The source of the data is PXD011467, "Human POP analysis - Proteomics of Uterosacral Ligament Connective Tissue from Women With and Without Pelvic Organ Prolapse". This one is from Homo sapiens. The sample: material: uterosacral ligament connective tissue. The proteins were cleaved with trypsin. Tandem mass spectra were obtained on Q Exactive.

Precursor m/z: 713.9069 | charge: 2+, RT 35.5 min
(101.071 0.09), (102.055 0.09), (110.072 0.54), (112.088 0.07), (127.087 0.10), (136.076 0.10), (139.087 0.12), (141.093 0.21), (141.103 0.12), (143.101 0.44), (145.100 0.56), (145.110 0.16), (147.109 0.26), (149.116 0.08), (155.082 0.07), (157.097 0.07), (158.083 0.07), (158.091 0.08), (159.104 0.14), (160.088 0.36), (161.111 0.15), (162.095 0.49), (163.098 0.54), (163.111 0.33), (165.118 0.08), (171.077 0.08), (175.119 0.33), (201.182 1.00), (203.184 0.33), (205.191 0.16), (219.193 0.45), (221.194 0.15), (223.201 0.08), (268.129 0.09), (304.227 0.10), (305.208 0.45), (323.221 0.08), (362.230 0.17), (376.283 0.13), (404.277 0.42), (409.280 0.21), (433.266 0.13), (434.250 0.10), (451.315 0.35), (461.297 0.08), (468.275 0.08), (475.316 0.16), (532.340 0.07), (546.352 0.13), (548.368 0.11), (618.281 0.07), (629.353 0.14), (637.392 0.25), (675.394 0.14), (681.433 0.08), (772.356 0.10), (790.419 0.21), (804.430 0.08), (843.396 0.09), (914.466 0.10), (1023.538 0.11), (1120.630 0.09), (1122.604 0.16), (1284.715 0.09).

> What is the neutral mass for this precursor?
It is 1425.799 Da, since (m/z − 1.00728) × 2 gives that value.

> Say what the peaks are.
mz,ion
451.315,y1 +K[iTRAQ8plex]
637.392,y2 +W
1023.538,y6
404.277,b1 +[iTRAQ8plex]-V
475.316,b2 +A
546.352,b3 +A
675.394,b4 +E
790.419,b5 +D
376.283,a1
102.055,imm E
305.208,cleaved tag

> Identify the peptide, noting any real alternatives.
- [iTRAQ8plex]-VAAEDWK[iTRAQ8plex] [high, 99%]

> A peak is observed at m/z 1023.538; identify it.
m/z 1023.538 represents y6, namely the last 6 residues (AAEDWK), charge 1+.

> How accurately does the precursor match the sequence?
The error is -5.9 ppm relative to the theoretical m/z of 713.9111.